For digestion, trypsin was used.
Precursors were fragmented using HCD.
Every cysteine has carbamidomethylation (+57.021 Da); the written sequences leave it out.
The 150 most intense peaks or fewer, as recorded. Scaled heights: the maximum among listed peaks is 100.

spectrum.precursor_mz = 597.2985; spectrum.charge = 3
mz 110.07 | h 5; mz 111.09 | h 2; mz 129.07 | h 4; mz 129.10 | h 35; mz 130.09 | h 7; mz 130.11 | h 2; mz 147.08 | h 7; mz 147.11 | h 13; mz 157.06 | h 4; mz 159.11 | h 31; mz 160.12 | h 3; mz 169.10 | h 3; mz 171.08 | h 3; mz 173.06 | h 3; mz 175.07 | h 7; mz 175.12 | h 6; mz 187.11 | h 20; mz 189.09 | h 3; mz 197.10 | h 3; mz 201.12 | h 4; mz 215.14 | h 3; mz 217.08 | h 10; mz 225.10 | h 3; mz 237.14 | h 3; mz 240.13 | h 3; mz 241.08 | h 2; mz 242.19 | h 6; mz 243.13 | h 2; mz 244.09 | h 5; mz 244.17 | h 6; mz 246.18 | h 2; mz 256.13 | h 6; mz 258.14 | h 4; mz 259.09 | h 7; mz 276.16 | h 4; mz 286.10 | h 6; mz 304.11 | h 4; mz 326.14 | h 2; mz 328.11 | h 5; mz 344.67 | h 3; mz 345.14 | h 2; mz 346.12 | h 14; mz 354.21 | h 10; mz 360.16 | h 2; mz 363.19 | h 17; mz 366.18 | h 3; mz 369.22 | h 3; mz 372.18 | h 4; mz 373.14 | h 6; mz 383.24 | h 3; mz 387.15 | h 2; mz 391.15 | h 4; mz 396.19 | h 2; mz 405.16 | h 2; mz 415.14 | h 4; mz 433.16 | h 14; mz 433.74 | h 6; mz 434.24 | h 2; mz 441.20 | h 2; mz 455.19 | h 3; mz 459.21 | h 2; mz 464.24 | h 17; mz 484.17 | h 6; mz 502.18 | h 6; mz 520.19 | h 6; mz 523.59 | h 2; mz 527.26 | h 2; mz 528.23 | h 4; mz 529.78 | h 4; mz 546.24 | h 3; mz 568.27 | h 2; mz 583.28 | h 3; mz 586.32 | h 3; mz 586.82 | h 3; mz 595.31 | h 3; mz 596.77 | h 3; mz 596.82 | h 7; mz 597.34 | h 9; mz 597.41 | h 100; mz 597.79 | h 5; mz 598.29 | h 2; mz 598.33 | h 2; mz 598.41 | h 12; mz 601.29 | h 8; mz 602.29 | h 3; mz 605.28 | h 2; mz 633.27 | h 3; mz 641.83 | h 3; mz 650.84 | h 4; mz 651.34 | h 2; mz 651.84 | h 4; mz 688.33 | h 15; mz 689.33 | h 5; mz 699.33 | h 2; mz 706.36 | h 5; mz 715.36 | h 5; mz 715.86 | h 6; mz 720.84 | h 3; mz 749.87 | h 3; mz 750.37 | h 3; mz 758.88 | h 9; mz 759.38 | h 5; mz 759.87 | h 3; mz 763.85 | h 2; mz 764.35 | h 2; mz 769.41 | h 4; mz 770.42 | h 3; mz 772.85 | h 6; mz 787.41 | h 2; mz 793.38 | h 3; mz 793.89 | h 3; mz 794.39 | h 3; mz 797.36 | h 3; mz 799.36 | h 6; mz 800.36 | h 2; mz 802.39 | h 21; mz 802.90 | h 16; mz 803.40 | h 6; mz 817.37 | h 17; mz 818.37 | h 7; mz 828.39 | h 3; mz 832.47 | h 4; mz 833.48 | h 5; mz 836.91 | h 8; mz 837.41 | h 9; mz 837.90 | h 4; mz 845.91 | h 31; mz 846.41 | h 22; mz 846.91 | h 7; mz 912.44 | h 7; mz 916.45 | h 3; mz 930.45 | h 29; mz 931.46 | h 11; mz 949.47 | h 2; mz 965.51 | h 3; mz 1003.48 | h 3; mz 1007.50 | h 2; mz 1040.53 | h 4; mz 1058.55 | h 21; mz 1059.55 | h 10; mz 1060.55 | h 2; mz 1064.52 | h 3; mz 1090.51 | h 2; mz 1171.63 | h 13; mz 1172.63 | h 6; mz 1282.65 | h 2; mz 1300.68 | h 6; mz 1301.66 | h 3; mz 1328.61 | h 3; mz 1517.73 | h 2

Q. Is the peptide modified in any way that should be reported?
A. No modifications to list.

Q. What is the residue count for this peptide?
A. 16 amino acid residues.

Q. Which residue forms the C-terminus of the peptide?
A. Lysine, K.

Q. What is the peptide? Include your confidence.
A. VSSSEELKLESHTSEK
How sure: very strong

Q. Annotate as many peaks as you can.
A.
m/z 110.07: immonium H
m/z 129.10: y1-H2O
m/z 130.09: y1-NH3
m/z 130.11: y1-H2O M+1
m/z 147.08: int SS-CO
m/z 147.11: y1
m/z 157.06: int SS-H2O
m/z 159.11: a2
m/z 160.12: a2 M+1
m/z 169.10: b2-H2O
m/z 171.08: int TS-H2O
m/z 175.07: int SS
m/z 187.11: b2
m/z 189.09: int TS
m/z 197.10: int SH-CO
m/z 215.14: int EL-CO
m/z 217.08: int SE
m/z 225.10: int SH
m/z 241.08: int EE-H2O
m/z 242.19: int LK
m/z 243.13: int EL
m/z 256.13: b3-H2O
m/z 258.14: y2-H2O
m/z 259.09: int EE
m/z 276.16: y2
m/z 286.10: int SSE-H2O
m/z 304.11: int SSE
m/z 326.14: int SHT
m/z 328.11: int SEE-H2O
m/z 344.67: y6^2+
m/z 346.12: int SEE
m/z 363.19: y3
m/z 372.18: int EEL
m/z 391.15: int SSSE
m/z 433.16: int SSEE
m/z 455.19: int ESHT
m/z 459.21: int SEEL
m/z 464.24: y4
m/z 529.78: y9^2+
m/z 583.28: y5-H2O
m/z 586.32: y10^2+
m/z 586.82: y10^2+ M+1
m/z 601.29: y5
m/z 602.29: y5 M+1
m/z 641.83: y11-H2O^2+
m/z 650.84: y11^2+
m/z 651.34: y11^2+ M+1
m/z 688.33: y6
m/z 689.33: y6 M+1
m/z 706.36: y12-H2O^2+
m/z 715.36: y12^2+
m/z 715.86: y12^2+ M+1
m/z 749.87: y13-H2O^2+
m/z 750.37: y13-NH3^2+
m/z 758.88: y13^2+
m/z 759.38: y13^2+ M+1
m/z 793.38: y14-H2O^2+
m/z 793.89: y14-NH3^2+
m/z 794.39: y14-NH3^2+ M+1
m/z 799.36: y7-H2O
m/z 800.36: y7-H2O M+1
m/z 802.39: y14^2+
m/z 802.90: y14^2+ M+1
m/z 803.40: y14^2+ M+2
m/z 817.37: y7
m/z 818.37: y7 M+1
m/z 836.91: y15-H2O^2+
m/z 837.41: y15-H2O^2+ M+1
m/z 837.90: y15-H2O^2+ M+2
m/z 845.91: y15^2+
m/z 846.41: y15^2+ M+1
m/z 846.91: y15^2+ M+2
m/z 912.44: y8-H2O
m/z 930.45: y8
m/z 931.46: y8 M+1
m/z 1040.53: y9-H2O
m/z 1058.55: y9
m/z 1059.55: y9 M+1
m/z 1060.55: y9 M+2
m/z 1171.63: y10
m/z 1172.63: y10 M+1
m/z 1300.68: y11

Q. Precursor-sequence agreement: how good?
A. From the calculated m/z, 597.2987, an error of -0.3 ppm follows.

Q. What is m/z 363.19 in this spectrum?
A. The peak at m/z 363.19 is y3: the last 3 residues (SEK), charge 1+.

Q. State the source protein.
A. E3 ISG15--protein ligase HERC5 (HERC5, Q9UII4), residues 344 to 359.